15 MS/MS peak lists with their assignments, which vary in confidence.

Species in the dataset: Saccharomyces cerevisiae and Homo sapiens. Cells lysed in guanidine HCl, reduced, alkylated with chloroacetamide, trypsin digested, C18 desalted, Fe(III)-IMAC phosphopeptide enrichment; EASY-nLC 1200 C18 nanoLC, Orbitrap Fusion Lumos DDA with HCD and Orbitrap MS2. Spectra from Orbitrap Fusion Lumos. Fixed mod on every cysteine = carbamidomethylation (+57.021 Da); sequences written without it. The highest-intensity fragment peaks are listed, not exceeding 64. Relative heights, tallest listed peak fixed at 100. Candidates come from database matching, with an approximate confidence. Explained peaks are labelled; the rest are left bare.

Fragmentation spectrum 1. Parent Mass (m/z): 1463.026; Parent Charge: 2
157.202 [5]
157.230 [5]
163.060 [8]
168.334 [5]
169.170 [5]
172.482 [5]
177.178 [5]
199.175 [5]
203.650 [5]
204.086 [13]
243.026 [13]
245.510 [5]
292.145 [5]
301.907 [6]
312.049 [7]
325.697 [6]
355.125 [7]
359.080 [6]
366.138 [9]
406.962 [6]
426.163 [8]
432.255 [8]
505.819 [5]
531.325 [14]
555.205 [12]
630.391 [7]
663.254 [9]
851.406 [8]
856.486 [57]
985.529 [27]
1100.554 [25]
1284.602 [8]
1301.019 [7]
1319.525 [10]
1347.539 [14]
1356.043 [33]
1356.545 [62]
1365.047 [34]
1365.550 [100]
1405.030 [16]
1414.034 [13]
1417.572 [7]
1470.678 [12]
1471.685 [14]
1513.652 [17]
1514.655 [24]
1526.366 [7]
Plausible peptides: unassigned

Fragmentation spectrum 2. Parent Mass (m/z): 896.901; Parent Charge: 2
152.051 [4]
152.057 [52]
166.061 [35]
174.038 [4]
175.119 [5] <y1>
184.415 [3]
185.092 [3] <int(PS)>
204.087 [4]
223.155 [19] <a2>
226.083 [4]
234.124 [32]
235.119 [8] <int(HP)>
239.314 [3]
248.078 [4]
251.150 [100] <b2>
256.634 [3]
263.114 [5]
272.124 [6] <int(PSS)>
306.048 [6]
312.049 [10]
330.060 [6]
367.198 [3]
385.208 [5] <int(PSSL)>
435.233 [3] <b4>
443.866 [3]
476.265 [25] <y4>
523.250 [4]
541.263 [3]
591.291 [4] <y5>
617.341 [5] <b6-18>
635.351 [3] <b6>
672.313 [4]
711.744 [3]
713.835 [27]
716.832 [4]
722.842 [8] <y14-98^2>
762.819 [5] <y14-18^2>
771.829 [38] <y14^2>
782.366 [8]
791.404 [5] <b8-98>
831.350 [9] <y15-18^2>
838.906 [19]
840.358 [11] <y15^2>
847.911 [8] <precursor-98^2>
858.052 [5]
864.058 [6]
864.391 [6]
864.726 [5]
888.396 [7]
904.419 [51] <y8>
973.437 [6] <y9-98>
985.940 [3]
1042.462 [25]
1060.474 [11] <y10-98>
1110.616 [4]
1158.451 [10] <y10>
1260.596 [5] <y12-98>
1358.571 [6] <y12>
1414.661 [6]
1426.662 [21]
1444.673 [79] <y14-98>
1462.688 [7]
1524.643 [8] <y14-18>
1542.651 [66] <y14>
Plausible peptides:
#1 IHPSSLSS(+79.97)PSEDGMLR (prob. 85%)
#2 IHPSSLS(+79.97)SPSEDGMLR (prob. 15%)
Localization is not certain.

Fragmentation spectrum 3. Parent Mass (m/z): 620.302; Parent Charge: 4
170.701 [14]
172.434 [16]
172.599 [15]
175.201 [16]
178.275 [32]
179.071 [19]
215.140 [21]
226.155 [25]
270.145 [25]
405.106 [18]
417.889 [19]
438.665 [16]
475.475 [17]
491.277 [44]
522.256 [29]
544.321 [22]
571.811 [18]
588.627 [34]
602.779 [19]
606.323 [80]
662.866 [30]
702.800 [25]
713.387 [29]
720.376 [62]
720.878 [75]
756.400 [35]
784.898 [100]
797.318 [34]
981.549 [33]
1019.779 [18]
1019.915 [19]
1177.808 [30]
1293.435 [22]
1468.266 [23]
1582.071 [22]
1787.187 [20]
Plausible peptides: none found

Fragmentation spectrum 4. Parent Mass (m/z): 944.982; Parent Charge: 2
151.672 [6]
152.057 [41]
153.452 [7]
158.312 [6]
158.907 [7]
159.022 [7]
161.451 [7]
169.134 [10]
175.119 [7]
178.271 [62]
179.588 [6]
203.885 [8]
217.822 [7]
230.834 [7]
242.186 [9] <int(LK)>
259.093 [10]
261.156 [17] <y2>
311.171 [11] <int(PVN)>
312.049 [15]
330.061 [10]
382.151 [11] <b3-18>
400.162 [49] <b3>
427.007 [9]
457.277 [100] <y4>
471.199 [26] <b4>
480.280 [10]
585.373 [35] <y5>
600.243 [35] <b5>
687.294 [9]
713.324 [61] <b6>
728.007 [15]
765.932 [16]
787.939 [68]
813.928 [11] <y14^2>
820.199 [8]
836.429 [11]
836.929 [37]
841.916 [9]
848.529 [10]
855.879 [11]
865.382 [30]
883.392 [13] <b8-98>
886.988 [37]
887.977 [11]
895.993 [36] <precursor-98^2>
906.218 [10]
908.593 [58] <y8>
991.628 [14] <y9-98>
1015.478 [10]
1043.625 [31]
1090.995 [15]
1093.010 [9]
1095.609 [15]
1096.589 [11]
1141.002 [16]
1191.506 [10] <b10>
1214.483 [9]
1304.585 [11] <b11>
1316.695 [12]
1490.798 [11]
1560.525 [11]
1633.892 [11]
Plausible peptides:
#1 DFHAELST(+79.97)PLLKPVNK (prob. 85%)
#2 DFHAELS(+79.97)TPLLKPVNK (prob. 15%)
Localization is not certain.

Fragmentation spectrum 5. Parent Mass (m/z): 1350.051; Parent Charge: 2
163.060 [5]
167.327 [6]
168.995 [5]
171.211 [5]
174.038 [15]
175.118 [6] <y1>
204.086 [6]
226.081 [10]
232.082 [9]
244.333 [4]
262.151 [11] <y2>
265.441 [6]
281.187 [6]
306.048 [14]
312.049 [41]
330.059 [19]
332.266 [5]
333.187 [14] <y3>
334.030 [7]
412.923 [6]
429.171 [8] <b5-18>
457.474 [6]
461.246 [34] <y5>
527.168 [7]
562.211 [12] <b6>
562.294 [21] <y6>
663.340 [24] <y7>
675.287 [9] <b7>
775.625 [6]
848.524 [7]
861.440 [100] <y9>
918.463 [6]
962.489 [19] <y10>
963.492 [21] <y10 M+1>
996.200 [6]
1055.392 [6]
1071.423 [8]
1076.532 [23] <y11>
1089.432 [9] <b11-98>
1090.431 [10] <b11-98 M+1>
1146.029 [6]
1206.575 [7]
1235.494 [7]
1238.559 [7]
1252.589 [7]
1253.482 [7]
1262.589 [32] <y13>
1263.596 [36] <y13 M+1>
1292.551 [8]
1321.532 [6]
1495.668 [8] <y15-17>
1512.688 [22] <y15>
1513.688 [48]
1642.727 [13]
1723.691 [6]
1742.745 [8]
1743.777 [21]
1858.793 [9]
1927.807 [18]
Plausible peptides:
#1 SNSSADIS(+79.97)DTEYSGENTPTTTGAASR (prob. 75%)
#2 SNSSADISDT(+79.97)EYSGENTPTTTGAASR (prob. 15%)
Localization is not certain.

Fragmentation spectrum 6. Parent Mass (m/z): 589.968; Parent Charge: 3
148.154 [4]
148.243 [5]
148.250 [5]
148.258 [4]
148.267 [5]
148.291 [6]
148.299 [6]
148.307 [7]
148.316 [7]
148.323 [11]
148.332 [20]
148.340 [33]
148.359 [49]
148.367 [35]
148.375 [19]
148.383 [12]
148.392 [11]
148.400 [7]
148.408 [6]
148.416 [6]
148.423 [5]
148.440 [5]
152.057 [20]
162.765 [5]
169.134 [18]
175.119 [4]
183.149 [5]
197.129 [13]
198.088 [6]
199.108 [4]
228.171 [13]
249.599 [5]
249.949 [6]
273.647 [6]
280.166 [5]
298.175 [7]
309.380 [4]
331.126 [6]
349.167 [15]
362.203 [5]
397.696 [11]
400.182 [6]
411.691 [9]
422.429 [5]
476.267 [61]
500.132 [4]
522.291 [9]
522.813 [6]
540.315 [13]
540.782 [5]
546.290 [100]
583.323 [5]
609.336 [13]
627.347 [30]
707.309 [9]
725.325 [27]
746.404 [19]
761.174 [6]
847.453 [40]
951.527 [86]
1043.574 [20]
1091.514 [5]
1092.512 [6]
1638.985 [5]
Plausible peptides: unknown

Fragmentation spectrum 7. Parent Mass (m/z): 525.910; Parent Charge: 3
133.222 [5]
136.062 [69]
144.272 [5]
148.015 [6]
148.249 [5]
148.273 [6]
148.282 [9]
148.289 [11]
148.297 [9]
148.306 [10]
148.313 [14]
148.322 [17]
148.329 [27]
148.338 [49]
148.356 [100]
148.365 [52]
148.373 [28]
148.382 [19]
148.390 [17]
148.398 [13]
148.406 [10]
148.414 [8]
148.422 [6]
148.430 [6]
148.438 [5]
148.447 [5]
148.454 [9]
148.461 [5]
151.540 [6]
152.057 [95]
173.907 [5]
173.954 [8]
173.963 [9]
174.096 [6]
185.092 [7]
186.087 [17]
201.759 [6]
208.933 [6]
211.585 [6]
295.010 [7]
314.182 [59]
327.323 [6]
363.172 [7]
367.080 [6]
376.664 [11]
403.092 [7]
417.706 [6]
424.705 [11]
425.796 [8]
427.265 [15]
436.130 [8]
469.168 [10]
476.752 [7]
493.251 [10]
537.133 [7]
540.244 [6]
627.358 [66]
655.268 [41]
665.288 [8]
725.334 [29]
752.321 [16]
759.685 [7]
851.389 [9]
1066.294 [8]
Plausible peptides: not identified

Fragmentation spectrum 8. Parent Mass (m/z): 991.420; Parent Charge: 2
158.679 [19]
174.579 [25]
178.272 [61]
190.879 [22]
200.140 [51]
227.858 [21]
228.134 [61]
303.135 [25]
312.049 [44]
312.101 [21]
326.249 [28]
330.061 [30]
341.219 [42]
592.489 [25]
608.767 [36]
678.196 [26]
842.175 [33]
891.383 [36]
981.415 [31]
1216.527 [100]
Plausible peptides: none found

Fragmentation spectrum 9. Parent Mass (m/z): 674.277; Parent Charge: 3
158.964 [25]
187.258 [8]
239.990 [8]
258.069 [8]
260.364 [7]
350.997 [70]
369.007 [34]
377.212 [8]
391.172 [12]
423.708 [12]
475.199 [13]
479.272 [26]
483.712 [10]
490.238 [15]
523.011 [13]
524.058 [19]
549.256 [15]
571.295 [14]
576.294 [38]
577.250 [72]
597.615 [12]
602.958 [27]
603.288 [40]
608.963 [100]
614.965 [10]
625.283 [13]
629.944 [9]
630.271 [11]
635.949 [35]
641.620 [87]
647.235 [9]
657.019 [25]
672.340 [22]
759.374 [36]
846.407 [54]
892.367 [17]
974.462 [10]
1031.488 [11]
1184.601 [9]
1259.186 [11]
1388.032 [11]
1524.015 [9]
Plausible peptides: unknown

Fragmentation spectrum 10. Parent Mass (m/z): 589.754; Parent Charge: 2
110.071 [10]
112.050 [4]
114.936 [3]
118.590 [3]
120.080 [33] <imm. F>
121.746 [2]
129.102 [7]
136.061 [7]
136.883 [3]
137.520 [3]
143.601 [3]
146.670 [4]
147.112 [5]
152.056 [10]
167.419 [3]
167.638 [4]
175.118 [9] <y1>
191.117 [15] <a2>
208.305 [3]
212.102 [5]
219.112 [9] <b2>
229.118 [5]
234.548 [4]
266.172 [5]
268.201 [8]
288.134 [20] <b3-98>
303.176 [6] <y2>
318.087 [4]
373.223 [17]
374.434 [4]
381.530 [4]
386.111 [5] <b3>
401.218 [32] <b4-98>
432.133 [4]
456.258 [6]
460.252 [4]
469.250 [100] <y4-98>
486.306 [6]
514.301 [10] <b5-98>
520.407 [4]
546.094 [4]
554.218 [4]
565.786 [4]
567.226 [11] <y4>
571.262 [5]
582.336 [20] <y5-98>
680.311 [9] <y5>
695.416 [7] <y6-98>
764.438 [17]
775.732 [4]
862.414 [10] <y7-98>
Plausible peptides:
#1 AFS(+79.97)IIPS(+79.97)QR (prob. 99%)

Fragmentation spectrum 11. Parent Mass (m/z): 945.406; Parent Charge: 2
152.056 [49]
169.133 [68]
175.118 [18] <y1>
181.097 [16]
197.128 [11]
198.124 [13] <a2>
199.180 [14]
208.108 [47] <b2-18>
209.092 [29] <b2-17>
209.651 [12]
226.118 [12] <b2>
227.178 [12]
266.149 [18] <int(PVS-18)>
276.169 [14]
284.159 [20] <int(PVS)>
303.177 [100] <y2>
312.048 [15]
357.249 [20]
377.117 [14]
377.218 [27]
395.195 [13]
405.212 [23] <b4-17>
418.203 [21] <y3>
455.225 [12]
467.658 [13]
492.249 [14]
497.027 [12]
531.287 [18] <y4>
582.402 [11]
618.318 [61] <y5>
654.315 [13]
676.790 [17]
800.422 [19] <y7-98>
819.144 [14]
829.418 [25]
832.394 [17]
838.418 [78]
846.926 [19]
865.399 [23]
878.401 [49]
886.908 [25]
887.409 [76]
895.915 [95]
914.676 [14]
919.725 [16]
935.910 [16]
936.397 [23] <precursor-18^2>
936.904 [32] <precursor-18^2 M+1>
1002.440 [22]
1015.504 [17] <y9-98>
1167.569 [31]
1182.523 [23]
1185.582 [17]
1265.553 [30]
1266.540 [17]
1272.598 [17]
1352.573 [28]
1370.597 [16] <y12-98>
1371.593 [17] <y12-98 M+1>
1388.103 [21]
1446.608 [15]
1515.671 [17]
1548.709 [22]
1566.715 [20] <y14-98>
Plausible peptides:
#1 QPPVSTS(+79.97)TNS(+79.97)LSLDQR (prob. 75%)
#2 QPPVS(+79.97)TSTNS(+79.97)LSLDQR (prob. 5%)
Localization is not certain.

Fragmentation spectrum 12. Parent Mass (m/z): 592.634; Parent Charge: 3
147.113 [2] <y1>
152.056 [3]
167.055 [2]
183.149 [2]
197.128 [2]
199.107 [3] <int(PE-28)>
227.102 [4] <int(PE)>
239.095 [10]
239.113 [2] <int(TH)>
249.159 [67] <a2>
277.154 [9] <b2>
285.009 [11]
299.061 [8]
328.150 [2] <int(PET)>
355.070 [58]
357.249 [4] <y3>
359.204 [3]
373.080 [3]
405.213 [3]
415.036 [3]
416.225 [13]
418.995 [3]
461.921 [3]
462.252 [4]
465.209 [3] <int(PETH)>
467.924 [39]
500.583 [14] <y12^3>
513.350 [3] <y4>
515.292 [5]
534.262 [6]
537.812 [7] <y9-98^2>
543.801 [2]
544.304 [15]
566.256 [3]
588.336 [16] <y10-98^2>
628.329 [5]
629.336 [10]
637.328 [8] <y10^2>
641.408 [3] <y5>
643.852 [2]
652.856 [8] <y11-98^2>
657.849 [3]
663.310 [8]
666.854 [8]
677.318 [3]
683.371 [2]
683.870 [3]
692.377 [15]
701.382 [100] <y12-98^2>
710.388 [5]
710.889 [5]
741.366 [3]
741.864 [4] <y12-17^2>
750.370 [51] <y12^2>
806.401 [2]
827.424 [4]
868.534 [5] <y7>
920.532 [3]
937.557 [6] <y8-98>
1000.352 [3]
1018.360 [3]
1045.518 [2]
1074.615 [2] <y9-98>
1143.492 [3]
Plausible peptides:
#1 YIPETHS(+79.97)NLQRPIK (prob. 99%)

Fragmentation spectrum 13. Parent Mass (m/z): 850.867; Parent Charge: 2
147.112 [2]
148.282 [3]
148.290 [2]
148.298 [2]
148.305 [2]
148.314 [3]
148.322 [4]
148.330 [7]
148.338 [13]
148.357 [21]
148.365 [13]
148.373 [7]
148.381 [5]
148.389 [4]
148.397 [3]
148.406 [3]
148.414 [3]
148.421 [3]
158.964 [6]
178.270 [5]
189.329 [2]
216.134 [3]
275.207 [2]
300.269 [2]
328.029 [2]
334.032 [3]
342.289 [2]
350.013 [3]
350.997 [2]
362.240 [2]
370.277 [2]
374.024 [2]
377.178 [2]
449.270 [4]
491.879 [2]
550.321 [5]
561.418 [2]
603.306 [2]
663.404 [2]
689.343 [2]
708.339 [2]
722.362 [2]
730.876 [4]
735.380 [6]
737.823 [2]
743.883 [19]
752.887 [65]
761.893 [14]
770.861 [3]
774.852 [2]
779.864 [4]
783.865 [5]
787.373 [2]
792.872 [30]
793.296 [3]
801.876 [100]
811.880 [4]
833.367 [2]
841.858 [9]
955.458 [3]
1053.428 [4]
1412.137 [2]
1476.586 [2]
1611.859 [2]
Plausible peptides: unidentified

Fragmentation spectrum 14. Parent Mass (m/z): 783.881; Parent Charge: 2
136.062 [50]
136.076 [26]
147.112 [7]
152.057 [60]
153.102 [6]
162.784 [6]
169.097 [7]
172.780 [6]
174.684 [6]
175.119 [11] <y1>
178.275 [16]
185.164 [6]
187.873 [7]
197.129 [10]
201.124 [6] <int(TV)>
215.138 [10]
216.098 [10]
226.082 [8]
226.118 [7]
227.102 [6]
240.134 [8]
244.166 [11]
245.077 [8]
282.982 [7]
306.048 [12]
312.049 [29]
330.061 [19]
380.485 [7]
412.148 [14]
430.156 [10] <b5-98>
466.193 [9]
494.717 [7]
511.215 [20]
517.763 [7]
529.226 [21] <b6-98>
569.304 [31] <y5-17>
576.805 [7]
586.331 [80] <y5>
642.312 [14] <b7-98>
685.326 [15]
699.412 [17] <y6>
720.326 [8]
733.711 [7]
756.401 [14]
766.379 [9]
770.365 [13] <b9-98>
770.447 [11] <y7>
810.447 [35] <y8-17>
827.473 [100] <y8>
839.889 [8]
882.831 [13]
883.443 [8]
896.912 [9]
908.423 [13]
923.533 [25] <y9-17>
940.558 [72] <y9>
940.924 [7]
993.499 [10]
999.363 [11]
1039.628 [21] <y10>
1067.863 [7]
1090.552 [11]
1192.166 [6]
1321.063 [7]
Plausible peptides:
#1 S(+79.97)DSGTVLGAIPLNSR (prob. 75%)
#2 SDS(+79.97)GTVLGAIPLNSR (prob. 15%)
#3 SDSGT(+79.97)VLGAIPLNSR (prob. 10%)
Localization is not certain.

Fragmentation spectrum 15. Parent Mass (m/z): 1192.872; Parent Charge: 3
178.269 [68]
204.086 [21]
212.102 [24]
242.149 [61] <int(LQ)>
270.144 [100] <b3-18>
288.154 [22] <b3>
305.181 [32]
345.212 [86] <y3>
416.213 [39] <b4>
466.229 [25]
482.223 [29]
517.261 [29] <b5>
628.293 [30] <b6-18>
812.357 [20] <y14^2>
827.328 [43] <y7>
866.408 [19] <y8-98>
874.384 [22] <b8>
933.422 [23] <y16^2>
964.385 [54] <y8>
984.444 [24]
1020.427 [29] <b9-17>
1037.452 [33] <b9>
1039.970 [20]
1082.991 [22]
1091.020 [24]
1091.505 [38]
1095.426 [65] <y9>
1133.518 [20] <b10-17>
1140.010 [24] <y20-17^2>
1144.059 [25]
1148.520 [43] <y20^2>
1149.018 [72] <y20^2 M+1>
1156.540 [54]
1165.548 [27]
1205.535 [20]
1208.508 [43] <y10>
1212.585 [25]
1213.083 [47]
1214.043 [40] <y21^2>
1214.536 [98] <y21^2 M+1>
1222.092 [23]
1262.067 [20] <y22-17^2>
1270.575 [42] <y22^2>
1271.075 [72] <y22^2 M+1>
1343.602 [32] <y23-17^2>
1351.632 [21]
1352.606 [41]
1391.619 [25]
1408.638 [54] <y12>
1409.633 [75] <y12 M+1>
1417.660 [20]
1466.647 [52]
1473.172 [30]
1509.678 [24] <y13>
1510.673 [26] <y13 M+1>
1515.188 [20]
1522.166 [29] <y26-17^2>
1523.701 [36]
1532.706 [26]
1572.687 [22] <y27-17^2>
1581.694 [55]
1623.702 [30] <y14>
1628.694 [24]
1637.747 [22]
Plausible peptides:
#1 SSLQTENNYLMNSQTLENTSLLMHNNSS(+79.97)PTK (prob. 80%)
#2 SSLQTENNYLMNSQTLENTSLLMHNNS(+79.97)SPTK (prob. 20%)
Localization is not certain.